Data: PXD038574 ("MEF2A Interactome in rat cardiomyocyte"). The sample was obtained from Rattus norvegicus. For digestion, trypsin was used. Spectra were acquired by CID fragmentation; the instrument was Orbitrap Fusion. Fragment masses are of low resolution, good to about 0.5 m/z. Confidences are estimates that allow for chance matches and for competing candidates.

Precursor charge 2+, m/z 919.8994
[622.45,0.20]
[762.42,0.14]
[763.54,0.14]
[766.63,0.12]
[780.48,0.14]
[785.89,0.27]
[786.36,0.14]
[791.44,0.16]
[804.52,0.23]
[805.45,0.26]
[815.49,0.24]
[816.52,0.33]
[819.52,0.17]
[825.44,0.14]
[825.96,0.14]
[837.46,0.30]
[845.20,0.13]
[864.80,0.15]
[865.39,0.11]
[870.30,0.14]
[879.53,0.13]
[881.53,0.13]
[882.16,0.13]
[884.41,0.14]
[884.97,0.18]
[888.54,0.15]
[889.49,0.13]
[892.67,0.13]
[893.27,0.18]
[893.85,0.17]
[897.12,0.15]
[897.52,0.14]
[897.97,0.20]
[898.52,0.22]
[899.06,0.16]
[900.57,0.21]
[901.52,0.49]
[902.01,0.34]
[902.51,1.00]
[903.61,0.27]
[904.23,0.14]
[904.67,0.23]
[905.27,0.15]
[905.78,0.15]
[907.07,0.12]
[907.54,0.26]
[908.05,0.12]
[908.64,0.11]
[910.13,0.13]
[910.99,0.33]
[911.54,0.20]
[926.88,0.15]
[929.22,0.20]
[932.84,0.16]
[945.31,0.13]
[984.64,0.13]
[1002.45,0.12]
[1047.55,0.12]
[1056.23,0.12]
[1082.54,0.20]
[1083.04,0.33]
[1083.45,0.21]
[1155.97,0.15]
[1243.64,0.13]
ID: (+42.01)-M(+15.99)DSGFGSDFGGTGGGK(+304.21) (very likely)
Theoretical neutral mass: 1837.8095 Da
Bond coverage: 5 of 15
From protein: Mitochondrial import inner membrane translocase subunit Tim13 (Timm13, P62076)
Species: Rattus norvegicus
Precursor neutral mass: 1837.784 Da
What each peak is:
- y4, 622.45
- y6, 780.48
- y15-H2O^2, 816.52
- y7, 837.46
- p-H2O^2, 910.99
- y8, 984.64
- b9, 1002.45
- y11, 1243.64